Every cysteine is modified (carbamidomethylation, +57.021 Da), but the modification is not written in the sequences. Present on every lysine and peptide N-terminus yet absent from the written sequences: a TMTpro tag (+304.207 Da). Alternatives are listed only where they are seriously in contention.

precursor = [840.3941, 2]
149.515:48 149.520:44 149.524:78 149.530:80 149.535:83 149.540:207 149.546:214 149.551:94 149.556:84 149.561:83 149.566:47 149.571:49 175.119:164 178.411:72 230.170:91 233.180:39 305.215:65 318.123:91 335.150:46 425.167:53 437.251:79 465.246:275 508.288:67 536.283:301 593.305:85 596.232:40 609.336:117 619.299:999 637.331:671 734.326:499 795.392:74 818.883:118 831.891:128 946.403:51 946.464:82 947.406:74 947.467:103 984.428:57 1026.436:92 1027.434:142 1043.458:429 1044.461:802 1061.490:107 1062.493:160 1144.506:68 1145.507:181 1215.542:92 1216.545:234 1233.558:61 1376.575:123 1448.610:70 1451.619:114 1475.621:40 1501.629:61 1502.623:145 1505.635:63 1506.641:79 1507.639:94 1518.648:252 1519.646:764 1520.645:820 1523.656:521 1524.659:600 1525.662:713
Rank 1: CATPPDDGNLCR
Confidence: high
Modified residues: only the fixed ones
Molecular formula: C61[13C]7H111N19[15N]2O24S2
Theoretical neutral mass: 1678.7728 Da
Mass error: +0.5 ppm
Explained intensity: 35%
Protein match: Sorbitol dehydrogenase (SORD, Q00796)
Residues: 120-131
Taxon: Homo sapiens
Observed mass: 1678.774 Da
Explained peaks:
m/z 175.119: y(1)
m/z 335.150: y(2)
m/z 619.299: y(5)
m/z 734.326: y(6)
m/z 946.403: y(8)
m/z 1043.458: y(9)
m/z 1144.506: y(10)
m/z 1215.542: y(11)
m/z 465.246: b(1)
m/z 536.283: b(2)
m/z 637.331: b(3)
m/z 946.464: b(6)
m/z 1061.490: b(7)
m/z 318.123: y(2)-NH3
m/z 1026.436: y(9)-NH3
m/z 437.251: a(1)
m/z 508.288: a(2)
m/z 609.336: a(3)
m/z 425.167: internal-PPDD
m/z 596.232: internal-PPDDGN
m/z 305.215: tag ion

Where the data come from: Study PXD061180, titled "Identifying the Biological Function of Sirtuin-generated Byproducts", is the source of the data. Organism(s): Homo sapiens. The sample: strain: HCT116; material: cell lysate; extract: soluble fraction after 48-58 °C heat gradient; multiplexed treatments: water control, O-acetyl-ADP-ribose, ADP-ribose, nicotinamide, NAD, AMP (1 mM each). The sample was digested using trypsin. Instrument: Orbitrap Fusion Lumos, HCD.